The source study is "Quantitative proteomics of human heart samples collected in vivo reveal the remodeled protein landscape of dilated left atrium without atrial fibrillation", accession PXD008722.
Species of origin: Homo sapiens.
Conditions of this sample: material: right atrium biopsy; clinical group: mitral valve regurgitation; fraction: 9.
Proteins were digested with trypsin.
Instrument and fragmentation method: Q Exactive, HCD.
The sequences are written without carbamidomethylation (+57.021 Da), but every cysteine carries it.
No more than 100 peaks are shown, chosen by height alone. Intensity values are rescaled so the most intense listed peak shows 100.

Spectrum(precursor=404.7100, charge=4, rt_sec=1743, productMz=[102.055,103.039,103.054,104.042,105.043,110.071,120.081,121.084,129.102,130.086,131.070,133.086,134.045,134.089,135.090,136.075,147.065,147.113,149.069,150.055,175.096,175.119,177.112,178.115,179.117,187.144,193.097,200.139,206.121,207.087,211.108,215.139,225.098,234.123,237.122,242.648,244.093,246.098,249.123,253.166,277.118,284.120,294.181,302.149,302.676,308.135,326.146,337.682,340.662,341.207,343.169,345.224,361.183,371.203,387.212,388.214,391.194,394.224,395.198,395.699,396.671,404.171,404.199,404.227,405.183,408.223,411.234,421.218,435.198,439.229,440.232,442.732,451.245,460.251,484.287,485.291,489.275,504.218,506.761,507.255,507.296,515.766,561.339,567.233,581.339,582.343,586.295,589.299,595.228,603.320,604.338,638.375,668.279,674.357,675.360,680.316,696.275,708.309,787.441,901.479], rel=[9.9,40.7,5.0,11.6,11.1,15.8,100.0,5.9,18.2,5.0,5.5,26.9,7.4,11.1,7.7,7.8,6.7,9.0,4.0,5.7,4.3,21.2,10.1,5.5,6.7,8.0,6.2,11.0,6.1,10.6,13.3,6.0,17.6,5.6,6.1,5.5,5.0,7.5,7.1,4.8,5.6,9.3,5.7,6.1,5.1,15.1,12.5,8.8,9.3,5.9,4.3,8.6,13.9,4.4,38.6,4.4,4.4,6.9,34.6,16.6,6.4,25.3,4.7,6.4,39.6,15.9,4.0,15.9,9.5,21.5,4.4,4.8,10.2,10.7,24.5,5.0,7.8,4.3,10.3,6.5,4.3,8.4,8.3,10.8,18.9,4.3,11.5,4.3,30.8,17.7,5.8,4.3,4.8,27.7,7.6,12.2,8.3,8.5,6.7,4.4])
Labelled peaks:
| m/z | ion |
|---|---|
| 102.055 | immonium E |
| 110.071 | immonium H |
| 120.081 | immonium F |
| 121.084 | immonium F M+1 |
| 175.119 | y1 |
| 207.087 | b2-H2O |
| 225.098 | b2 |
| 308.135 | b3-H2O |
| 326.146 | b3 |
| 337.682 | y6(2+) |
| 343.169 | y3-H2O |
| 361.183 | y3 |
| 394.224 | y7(2+) |
| 411.234 | a4 |
| 421.218 | b4-H2O |
| 439.229 | b4 |
| 440.232 | b4 M+1 |
| 442.732 | y8-NH3(2+) |
| 451.245 | y8(2+) |
| 489.275 | y4 |
| 506.761 | y9-H2O(2+) |
| 507.255 | b9(2+) |
| 515.766 | y9(2+) |
| 586.295 | b5 |
| 589.299 | y10(2+) |
| 603.320 | y5 |
| 674.357 | y6 |
| 675.360 | y6 M+1 |
| 787.441 | y7 |
| 901.479 | y8 |
Candidate peptides:
  HSTIFENLANKADR - very strong
Modifications: none; Elemental formula: C69H110N22O23; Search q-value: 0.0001; Order taken from the database: H1-S2, A12-D13